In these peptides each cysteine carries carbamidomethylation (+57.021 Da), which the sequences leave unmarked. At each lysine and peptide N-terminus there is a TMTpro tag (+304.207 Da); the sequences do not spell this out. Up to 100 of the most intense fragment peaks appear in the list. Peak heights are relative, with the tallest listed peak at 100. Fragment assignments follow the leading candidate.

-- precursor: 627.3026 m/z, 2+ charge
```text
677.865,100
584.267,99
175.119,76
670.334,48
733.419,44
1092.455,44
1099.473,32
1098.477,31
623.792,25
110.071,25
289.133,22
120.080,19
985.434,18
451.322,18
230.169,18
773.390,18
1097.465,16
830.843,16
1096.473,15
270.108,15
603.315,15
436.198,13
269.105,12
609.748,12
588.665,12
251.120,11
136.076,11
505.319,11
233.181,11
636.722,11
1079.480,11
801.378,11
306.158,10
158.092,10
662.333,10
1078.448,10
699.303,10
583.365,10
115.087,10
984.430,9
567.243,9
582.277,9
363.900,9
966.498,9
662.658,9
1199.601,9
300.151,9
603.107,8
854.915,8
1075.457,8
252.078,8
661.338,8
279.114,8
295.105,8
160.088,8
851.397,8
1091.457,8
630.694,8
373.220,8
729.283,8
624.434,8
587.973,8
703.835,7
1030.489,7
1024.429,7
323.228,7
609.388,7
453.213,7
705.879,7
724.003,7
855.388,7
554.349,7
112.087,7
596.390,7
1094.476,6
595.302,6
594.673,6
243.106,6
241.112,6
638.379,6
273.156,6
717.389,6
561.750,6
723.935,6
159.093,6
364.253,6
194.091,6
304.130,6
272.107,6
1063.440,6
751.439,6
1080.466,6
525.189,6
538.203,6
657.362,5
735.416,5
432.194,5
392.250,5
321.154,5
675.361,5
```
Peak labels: y4 at 584.267 | y1 at 175.119 | b3 at 670.334 | y2-NH3 at 289.133 | F immonium at 120.080 | y3-NH3 at 436.198 | Y immonium at 136.076 | b6 at 1079.480 | b4 at 801.378 | y2 at 306.158 | y1-NH3 at 158.092 | y5 at 699.303 | y4-NH3 at 567.243 | R-NH3 immonium at 112.087 | a1 at 364.253 | b1 at 392.250
Top candidate: SYDMFMR (confidence 0.99)
Molecular formula: C49[13C]7H85N11[15N]2O15S2
Calculated monoisotopic mass: 1252.5905 Da
Error: +0.1 ppm
Share of listed intensity explained: 28%
Backbone bonds with an ion: 6 of 6
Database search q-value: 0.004
Protein match: Aspartate--tRNA ligase, cytoplasmic (DARS1, P14868)
Residues: 415-421
Organism: Homo sapiens
Specificity: one end was not made by the enzyme

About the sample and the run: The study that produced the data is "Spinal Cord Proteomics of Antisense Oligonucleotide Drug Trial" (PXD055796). In terms of species, the sample is from Homo sapiens. The sample: run type: fraction series; material: spinal cord tissue; extract: high-pH reversed-phase peptide fraction; fraction: 86. Cleavage enzyme: trypsin. Which instrument and fragmentation? Orbitrap Astral and HCD.